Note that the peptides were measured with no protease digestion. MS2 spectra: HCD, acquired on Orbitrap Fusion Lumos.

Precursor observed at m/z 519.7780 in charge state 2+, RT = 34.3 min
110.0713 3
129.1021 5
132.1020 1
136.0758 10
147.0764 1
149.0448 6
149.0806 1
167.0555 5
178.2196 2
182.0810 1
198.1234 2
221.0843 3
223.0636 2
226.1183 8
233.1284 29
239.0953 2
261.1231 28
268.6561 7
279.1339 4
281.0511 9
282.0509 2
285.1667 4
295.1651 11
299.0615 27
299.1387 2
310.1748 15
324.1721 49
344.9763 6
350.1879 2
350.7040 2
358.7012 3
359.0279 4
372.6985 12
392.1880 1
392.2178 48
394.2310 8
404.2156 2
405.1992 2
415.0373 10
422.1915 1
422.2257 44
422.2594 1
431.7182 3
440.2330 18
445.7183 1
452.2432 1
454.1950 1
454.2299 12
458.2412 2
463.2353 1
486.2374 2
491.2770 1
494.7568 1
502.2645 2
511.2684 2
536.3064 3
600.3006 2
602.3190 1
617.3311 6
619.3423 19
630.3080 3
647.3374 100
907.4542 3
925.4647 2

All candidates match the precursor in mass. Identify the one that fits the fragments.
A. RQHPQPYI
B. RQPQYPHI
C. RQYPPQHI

Candidate A. Number of matched b and y ions: 11 for A, 4 for B and 4 for C.

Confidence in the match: confident
Assignments:
110.0713  Imm-H
132.1020  y1
136.0758  Imm-Y
198.1234  PQ-CO internal
226.1183  PQ internal
233.1284  PY-CO internal
261.1231  PY internal
285.1667  b2
295.1651  y2
324.1721  b5^2+
372.6985  b6^2+
392.2178  y3
394.2310  a3
404.2156  b3-H2O
405.1992  b3-NH3
422.2257  b3
445.7183  b7-NH3^2+
454.2299  b7^2+
486.2374  PQPY internal
502.2645  y4-H2O
511.2684  precursor-NH3^2+
600.3006  y5-NH3
617.3311  y5
619.3423  a5
630.3080  b5-NH3
647.3374  b5
907.4542  b7